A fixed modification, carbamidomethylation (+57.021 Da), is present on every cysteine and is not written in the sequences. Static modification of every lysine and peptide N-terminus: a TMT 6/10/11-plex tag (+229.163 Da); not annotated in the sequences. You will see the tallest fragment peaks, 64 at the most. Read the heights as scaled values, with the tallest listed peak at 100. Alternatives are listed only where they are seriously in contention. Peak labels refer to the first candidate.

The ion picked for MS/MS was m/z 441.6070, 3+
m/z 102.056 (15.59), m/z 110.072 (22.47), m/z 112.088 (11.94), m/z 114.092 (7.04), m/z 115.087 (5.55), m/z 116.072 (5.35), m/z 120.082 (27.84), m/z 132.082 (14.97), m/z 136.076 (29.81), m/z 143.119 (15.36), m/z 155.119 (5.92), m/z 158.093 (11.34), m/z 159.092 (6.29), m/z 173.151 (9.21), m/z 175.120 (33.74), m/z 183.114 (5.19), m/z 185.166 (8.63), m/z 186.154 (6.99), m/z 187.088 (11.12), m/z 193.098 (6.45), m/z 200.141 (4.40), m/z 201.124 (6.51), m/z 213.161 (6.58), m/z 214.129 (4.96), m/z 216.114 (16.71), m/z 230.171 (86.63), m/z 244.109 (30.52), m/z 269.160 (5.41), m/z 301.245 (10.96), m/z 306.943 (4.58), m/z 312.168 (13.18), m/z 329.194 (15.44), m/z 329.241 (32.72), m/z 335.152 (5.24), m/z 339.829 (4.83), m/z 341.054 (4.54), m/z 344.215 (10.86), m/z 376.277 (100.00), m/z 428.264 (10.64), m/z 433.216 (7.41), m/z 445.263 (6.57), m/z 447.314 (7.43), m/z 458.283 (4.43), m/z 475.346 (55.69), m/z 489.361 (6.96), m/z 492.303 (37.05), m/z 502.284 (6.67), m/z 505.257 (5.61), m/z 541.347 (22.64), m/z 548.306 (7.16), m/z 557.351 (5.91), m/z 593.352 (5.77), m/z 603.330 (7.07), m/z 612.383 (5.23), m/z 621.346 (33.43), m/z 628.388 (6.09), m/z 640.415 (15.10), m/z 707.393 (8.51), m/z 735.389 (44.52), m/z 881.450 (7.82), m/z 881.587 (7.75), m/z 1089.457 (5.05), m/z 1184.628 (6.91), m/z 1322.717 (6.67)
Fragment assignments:
102.056 → immonium E
136.076 → immonium Y
230.171 → whole tag
301.245 → a1
329.241 → b1
376.277 → y1
475.346 → y2
492.303 → b2
593.352 → a3
603.330 → b3-H2O
621.346 → b3
707.393 → a4
735.389 → b4
Best match: VYENIVK
Match probability: 99%
Could also be: n/a
Molecular formula: C56[13C]8H105N11[15N]2O16; Monoisotopic mass: 1321.8011 Da; Intensity explained: 48%; Observed mass: 1321.799 Da

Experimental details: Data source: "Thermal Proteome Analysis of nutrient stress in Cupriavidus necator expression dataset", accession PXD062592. The sample comes from Cupriavidus necator H16. The peptides come from proteins digested with trypsin. Run on Q Exactive. Processing: isotope clusters collapsed and converted to charge 1; other peaks left as measured.